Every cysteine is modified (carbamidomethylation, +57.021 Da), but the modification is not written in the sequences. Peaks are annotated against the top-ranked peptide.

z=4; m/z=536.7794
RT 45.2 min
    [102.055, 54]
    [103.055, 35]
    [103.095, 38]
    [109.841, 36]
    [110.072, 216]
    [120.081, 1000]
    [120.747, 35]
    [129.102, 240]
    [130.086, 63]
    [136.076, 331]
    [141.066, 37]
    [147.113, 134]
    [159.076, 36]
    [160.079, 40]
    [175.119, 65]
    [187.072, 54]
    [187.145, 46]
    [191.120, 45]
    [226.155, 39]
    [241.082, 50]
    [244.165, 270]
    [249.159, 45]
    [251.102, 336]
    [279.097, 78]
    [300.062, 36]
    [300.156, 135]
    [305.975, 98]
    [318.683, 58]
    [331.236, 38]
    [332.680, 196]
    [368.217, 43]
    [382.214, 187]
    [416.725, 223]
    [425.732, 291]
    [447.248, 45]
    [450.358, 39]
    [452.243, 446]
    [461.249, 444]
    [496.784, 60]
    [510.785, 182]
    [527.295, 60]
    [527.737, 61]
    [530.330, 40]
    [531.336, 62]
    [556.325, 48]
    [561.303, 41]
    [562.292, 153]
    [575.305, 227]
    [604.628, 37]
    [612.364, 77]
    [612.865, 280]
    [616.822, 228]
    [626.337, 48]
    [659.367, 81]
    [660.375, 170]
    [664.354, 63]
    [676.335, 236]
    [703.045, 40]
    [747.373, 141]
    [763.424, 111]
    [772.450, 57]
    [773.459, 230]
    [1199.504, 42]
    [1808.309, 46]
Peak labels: Imm-E 102.055, Imm-H 110.072, Imm-F 120.081, y1-H2O+ 129.102, y1-NH3+ 130.086, internal-SA-H2O 141.066, y1+ 147.113, internal-SA 159.076, y2-H2O+ 226.155, y2+ 244.165, internal-AVE 300.156, b5++ 332.680, b6++ 382.214, b7-H2O++ 416.725, b7++ 425.732, b8-H2O++ 452.243, b8++ 461.249, b9++ 510.785, b4+ 527.295, y5+ 562.292, b10++ 575.305, b11-H2O++ 616.822, b5+ 664.354, y6+ 676.335, y7+ 747.373, b6+ 763.424
First choice: REQLHVSAVETFANGNFPK (99%)
Modified residues: none
Formula: C95H146N28O29
Theoretical neutral mass: 2143.0811 Da
Error: +3.5 ppm
Intensity explained: 64%
Bonds covered: 12 of 18
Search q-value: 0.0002

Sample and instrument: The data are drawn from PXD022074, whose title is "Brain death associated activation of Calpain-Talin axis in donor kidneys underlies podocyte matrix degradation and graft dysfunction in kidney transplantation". Source species: Homo sapiens. Sample conditions: run type: fraction series; material: kidney cortex biopsy, pooled; fraction: gel slice 14. Digested with trypsin. Note that the instrument was Q Exactive HF.